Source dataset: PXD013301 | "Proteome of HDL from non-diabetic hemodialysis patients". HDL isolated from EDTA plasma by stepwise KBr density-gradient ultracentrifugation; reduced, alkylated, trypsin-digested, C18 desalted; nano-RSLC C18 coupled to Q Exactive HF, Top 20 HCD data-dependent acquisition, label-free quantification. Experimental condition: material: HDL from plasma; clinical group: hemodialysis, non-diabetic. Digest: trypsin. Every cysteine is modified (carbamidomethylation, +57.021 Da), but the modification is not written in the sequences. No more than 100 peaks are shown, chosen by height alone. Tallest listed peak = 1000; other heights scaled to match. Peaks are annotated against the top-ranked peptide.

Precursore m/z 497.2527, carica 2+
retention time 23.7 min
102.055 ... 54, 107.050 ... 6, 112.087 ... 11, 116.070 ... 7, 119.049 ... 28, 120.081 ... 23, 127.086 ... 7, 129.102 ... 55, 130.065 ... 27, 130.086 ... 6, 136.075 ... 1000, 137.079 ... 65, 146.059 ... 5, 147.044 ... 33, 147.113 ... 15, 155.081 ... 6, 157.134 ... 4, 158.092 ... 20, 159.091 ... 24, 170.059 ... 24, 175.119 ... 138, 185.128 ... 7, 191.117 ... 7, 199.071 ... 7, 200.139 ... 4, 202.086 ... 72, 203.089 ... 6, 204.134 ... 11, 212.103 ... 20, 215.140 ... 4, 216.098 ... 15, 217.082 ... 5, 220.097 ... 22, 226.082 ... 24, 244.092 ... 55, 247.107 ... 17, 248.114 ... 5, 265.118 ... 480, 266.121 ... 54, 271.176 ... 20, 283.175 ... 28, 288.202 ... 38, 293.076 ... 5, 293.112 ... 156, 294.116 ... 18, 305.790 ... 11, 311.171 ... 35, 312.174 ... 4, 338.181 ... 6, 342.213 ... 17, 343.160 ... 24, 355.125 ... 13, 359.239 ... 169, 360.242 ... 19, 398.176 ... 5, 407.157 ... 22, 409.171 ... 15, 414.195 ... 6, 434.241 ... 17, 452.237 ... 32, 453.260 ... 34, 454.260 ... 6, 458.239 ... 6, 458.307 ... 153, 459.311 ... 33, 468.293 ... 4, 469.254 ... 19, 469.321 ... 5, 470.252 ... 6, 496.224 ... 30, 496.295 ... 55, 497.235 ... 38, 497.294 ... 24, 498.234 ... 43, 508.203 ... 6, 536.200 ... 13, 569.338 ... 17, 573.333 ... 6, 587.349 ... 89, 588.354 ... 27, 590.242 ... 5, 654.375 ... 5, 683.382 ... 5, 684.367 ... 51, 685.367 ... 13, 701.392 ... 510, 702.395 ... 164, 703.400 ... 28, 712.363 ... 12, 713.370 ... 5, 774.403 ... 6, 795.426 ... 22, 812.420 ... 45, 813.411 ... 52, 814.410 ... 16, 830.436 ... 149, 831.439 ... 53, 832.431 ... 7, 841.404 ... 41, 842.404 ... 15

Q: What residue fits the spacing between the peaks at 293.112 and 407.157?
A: A gap of 114.045 fits asparagine (N), residue mass 114.043.

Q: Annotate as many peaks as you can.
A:
E immonium	102.055
R-NH3 immonium	112.087
Y immonium	136.075
Y immonium isotope	137.079
internal AL-CO	157.134
y1-NH3	158.092
y1	175.119
internal AL	185.128
internal EN-CO	216.098
internal EN-H2O	226.082
internal EN	244.092
a2	265.118
a2 isotope	266.121
y2-NH3	271.176
y2	288.202
b2	293.112
b2 isotope	294.116
y3-NH3	342.213
internal NEV	343.160
y3	359.239
y3 isotope	360.242
b3	407.157
internal NEVA	414.195
y4	458.307
y4 isotope	459.311
a4	508.203
b4	536.200
y5-H2O	569.338
y5	587.349
y5 isotope	588.354
y6-H2O	683.382
y6-NH3	684.367
y6-NH3 isotope	685.367
y6	701.392
y6 isotope	702.395
y6 2nd isotope	703.400
y7-H2O	812.420
y7-NH3	813.411
y7-NH3 isotope	814.410
y7	830.436
y7 isotope	831.439

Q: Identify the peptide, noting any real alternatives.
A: YENEVALR
Posterior probability: 99%
Competing matches: none

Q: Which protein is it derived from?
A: Keratin, type I cytoskeletal 10 (KRT10, P13645), residues 238 to 245.

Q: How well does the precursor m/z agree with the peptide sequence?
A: The mass error is -1.9 ppm, as the calculated m/z is 497.2536.

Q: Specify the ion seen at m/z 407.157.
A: The annotation at m/z 407.157 is b3, which stands for the first 3 residues (YEN), charge 1+.

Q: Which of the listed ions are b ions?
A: b2, b3 and b4.